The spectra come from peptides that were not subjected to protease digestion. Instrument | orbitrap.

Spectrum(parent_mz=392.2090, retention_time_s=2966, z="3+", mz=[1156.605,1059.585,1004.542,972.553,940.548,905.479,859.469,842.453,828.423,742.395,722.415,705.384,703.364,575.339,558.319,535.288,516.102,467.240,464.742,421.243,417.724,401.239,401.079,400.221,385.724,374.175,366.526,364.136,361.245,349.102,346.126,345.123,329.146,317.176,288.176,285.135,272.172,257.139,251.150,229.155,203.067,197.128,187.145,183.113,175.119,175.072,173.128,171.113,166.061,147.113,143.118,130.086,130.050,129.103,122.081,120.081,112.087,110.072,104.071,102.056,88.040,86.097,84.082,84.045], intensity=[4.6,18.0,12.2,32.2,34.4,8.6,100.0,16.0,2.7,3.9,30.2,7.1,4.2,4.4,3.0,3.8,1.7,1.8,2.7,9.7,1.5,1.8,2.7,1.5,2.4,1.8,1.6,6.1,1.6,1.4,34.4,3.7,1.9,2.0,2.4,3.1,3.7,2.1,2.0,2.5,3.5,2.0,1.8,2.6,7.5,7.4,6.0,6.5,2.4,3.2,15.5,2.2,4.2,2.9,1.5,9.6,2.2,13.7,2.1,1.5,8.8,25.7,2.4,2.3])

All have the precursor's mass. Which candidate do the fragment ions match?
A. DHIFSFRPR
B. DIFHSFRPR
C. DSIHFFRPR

The answer is C, DSIHFFRPR. Count the b and y ions that match: 6 for A, 7 for B and 10 for C.

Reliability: 0.99
Marked peaks: {"86.097": "Imm-L/I", "88.040": "a1", "110.072": "Imm-H", "112.087": "Imm-R-NH3", "120.081": "Imm-F", "175.072": "a2", "175.119": "y1", "203.067": "b2", "251.150": "internal IH", "257.139": "internal HF-CO", "272.172": "y2", "285.135": "internal HF", "288.176": "y4^2+", "374.175": "b6^2+", "558.319": "y4-NH3", "575.339": "y4", "705.384": "y5-NH3", "722.415": "y5", "842.453": "y6-NH3", "859.469": "y6", "972.553": "y7", "1059.585": "y8"}